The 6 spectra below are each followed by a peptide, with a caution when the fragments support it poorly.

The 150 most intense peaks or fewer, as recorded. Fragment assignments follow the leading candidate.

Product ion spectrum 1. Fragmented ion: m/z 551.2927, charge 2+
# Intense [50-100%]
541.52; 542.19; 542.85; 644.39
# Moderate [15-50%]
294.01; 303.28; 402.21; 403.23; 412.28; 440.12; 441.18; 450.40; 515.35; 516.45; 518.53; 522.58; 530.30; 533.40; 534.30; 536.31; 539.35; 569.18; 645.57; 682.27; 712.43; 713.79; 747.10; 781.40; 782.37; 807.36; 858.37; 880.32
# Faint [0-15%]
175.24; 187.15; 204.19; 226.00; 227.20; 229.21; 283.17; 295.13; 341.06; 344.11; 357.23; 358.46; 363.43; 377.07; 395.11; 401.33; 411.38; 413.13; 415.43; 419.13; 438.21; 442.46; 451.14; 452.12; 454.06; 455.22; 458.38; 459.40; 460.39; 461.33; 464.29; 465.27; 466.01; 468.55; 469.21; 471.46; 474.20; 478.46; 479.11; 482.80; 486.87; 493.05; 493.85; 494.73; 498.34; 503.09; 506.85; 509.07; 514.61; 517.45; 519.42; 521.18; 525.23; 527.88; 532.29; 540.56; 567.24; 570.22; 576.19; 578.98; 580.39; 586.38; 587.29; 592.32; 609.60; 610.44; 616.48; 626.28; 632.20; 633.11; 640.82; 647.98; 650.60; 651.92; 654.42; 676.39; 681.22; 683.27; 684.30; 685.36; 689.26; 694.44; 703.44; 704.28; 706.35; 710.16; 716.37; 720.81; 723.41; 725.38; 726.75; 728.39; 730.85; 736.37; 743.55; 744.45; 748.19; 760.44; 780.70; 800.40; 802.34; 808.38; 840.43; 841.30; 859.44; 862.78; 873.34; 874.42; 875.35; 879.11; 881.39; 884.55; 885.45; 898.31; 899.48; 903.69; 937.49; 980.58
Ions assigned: y2 +GK (204.19); y3 +V (303.28); y4 +V (402.21); y5 +I (515.35); y6 +E (644.39); y7 +V (743.55); y8 +D (858.37); b8 (898.31); y5-NH3 (498.34); y8-H2O (840.43); b2-H2O (226.00); b3-H2O (341.06); b4-H2O (440.12); b5-H2O (569.18); b6-H2O (682.27); b7-H2O (781.40); b9-H2O (937.49); parent-H2O++ (542.19); y6 isotope (645.57); y7 isotope (744.45); y8 isotope (859.44)
Proposed sequence: ENDVEIVVGK
Confidence: 99%
Lower-ranked matches: nothing close

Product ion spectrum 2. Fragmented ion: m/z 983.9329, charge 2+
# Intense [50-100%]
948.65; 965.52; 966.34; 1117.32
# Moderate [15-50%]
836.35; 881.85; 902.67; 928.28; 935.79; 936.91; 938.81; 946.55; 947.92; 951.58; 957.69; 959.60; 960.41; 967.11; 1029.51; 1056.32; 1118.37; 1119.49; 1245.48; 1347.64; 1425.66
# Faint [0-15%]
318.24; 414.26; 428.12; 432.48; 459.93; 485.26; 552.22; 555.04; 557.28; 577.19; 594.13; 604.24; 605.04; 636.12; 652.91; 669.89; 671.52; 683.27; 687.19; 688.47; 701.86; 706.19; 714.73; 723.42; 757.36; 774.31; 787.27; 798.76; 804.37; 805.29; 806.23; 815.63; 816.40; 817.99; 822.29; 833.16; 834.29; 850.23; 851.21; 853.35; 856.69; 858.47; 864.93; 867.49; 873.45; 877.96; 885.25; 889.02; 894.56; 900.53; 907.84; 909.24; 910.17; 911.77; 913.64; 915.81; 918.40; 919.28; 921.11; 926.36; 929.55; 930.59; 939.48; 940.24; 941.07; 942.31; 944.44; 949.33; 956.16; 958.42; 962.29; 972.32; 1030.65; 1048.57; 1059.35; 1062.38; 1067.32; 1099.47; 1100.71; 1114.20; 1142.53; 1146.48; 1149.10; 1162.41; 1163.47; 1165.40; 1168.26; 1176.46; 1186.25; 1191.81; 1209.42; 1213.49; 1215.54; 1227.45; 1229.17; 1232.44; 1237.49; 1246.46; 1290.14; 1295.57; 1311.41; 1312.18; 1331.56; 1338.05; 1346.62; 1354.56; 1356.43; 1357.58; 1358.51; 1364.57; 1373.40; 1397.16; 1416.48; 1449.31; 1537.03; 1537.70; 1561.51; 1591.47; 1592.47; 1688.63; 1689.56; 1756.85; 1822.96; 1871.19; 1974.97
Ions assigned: none made
Proposed sequence: no confident match

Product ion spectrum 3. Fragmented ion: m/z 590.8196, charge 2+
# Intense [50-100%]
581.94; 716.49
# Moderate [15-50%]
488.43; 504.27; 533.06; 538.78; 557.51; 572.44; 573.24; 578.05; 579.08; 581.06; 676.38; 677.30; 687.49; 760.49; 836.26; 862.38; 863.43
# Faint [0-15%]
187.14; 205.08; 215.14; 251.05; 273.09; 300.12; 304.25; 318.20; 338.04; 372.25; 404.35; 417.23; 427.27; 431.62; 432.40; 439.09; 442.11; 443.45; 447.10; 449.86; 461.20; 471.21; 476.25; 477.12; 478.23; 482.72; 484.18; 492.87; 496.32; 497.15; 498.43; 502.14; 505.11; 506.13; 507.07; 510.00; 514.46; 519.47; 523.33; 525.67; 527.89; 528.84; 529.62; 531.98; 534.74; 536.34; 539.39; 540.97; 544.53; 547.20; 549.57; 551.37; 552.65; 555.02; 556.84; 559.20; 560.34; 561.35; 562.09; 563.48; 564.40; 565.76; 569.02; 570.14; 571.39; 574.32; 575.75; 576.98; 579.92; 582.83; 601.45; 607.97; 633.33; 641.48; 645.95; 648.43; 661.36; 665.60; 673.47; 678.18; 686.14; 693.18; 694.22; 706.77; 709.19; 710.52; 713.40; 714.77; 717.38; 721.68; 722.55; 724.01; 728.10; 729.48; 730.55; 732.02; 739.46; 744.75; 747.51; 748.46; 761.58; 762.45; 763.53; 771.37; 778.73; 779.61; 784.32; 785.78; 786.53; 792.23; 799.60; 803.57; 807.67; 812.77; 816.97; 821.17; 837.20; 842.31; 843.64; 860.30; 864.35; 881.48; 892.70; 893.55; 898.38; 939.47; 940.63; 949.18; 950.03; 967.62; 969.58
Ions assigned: none made
Proposed sequence: no reliable match

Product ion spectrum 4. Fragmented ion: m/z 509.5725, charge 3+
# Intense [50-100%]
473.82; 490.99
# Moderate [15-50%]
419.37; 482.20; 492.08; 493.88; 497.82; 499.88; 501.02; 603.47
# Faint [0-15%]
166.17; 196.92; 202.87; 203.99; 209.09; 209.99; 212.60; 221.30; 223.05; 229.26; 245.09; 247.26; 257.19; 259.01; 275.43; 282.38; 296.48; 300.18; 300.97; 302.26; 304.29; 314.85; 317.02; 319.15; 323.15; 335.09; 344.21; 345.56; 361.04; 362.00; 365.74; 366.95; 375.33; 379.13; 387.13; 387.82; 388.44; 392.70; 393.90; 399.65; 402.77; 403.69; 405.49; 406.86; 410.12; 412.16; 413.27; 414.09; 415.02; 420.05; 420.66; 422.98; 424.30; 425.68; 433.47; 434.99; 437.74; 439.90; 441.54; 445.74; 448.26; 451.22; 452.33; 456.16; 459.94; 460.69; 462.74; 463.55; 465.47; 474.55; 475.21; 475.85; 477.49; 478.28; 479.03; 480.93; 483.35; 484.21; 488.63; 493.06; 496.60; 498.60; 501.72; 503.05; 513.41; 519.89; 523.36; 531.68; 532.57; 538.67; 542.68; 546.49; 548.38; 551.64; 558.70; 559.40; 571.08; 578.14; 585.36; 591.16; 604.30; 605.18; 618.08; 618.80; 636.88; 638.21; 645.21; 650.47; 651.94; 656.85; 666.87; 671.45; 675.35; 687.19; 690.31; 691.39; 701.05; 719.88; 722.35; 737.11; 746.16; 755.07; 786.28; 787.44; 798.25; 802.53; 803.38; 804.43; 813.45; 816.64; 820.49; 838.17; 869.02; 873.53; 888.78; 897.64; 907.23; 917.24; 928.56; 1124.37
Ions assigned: b8++ (462.74); b9++ +G (490.99); b9-H2O++ (482.20); y8++ or b7++ (419.37); y6 or b12-H2O++ (603.47)
Proposed sequence: VHVEPQM[+15.9949]SGGGQER
Confidence: 30%
Lower-ranked matches: nothing close

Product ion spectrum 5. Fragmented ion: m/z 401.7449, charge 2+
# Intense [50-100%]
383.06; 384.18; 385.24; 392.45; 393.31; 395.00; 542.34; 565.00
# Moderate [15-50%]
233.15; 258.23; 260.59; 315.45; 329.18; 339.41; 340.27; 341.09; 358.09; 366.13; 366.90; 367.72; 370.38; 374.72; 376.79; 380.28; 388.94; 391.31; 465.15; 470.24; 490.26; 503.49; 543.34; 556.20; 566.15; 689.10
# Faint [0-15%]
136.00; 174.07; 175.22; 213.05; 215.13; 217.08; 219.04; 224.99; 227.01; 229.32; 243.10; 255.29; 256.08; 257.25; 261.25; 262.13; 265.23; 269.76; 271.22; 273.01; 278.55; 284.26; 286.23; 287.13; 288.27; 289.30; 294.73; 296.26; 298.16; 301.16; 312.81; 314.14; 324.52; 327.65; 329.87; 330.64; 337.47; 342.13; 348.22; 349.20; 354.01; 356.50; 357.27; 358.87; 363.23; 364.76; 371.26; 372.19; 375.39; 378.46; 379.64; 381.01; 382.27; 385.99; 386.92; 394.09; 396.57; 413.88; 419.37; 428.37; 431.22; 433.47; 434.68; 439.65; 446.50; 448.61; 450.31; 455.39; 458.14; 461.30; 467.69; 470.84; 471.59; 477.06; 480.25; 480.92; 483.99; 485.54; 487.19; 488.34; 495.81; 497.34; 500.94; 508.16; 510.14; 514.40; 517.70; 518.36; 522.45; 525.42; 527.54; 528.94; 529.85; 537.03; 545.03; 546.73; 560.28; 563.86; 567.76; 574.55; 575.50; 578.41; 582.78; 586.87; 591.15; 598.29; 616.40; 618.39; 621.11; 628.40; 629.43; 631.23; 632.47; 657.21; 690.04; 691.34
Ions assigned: y4 (428.37); y5 +N (542.34); b2 +LF (261.25); a2 (233.15); parent-H2O++ (392.45)
Proposed sequence: LFNAPLK
Confidence: 35%
Lower-ranked matches: nothing close

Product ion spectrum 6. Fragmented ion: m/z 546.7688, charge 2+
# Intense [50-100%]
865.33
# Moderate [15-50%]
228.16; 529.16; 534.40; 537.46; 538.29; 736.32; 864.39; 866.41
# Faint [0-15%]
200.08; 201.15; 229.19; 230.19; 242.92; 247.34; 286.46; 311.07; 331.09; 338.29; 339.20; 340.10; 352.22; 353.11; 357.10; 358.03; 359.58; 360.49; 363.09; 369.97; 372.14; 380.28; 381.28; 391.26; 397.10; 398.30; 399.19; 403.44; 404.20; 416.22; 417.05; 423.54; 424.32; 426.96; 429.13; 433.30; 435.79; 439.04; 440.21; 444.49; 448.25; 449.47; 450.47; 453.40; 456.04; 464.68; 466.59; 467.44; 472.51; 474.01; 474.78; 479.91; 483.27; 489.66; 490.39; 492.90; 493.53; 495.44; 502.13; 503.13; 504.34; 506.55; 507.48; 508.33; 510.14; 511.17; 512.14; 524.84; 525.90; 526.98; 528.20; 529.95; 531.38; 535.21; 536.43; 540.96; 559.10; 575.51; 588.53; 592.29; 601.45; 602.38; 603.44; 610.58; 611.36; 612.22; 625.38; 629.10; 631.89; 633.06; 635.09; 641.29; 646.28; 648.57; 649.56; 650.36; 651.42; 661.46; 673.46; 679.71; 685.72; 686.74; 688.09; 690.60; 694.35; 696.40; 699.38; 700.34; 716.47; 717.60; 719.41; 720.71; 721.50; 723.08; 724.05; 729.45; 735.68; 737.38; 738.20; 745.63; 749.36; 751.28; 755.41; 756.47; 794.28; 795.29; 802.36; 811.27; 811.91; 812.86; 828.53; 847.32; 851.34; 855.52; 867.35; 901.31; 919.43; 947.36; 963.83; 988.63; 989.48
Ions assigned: y4 (534.40); y5 +D (649.56); y6 +S (736.32); y7 +E (865.33); b2 +NI (228.16); b3 +E (357.10); b7 (755.41); b3-H2O (339.20); a2 (200.08); b3 isotope (358.03); y7 isotope (866.41)
Proposed sequence: NIESDPVYR
Confidence: 85%
Lower-ranked matches: nothing close

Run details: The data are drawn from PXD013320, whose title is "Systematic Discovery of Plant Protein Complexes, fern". The sample under study is from Ceratopteris richardii. Protein cleavage by trypsin. Instrument of acquisition: Orbitrap Fusion. Fragment masses are of low resolution, good to about 0.5 m/z.